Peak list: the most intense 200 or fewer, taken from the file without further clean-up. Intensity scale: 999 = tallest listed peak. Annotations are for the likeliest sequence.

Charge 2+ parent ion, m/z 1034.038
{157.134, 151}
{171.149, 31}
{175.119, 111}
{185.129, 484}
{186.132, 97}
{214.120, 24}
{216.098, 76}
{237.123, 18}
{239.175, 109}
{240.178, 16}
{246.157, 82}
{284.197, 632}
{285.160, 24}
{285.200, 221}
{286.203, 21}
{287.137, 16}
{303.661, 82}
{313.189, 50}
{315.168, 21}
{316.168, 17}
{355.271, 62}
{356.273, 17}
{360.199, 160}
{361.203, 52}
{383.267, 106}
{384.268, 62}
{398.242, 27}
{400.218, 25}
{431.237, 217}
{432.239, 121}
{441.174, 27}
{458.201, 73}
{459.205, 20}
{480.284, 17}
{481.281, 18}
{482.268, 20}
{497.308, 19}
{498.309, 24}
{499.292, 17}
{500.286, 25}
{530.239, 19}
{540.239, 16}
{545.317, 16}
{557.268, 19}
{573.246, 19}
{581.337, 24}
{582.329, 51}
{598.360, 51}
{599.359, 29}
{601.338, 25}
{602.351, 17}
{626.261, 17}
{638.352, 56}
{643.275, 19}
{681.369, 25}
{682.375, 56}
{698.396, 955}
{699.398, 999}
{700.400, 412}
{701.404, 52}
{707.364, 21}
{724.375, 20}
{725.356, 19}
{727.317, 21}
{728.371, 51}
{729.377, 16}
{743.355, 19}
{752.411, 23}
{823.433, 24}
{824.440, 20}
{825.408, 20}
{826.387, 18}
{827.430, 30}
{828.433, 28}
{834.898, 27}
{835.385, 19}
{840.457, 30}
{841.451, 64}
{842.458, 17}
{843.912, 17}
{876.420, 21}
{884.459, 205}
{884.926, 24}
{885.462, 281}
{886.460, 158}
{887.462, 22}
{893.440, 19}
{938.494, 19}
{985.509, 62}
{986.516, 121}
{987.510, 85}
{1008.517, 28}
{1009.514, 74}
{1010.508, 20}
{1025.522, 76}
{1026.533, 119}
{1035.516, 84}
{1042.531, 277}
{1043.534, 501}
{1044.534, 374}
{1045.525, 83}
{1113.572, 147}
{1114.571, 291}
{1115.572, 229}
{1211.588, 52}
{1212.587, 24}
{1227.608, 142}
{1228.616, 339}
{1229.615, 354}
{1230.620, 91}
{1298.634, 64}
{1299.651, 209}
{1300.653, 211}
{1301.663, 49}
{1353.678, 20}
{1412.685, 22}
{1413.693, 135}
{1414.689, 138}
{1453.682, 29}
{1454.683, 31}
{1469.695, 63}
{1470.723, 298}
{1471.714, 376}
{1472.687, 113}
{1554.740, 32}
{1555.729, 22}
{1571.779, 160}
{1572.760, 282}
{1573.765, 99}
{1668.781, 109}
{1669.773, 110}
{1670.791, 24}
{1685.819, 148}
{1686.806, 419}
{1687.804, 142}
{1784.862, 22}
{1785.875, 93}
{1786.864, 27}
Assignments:
157.134,a2+
175.119,y1+
185.129,b2+
186.132,b2+ 13C
216.098,int. GTG
246.157,y2+
284.197,b3+
285.200,b3+ 13C
286.203,b3+ 13C2
287.137,int. AGTG
313.189,int. VVN
315.168,int. VNT
355.271,a4+
356.273,a4+ 13C
360.199,y3+
361.203,y3+ 13C
383.267,b4+
431.237,y4+
432.239,y4+ 13C
480.284,b5-NH3+
497.308,b5+
581.337,b6-NH3+
598.360,b6+
599.359,b6+ 13C
601.338,y6+
638.352,b7-NH3+
681.369,y7-NH3+
698.396,y7+
823.433,b9-NH3+
824.440,b9-NH3+ 13C
827.430,y8+
828.433,y8+ 13C
840.457,b9+
884.459,y9+
985.509,y10+
1008.517,b11-NH3+
1042.531,y11+
1113.572,y12+
1227.608,y13+
1298.634,y14+
1412.685,y15+
1469.695,y16+
Putative peptide: ALVVNTGNANAGTGEPGLANAR, secure
Monoisotopic mass: 2066.0505 Da
Share of listed intensity explained: 35%
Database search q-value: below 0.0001
Protein: Arginine biosynthesis bifunctional protein ArgJ (argJ, A0AAX2RCL5)
Precursor neutral mass: 2066.061 Da

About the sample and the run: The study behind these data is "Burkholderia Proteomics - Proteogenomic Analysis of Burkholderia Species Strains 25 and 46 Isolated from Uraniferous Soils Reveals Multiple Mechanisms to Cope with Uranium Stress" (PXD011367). The sample originates from Burkholderia sp. H5.7(2011). Sample conditions: strain: SRS-46; genome: SAMN08567954; material: cells; treatment: uranyl nitrate; dose: 1000 µM uranium; time: 1 day; medium: 4 M medium with 0.04% yeast extract. Digested with trypsin. MS used: Q Exactive.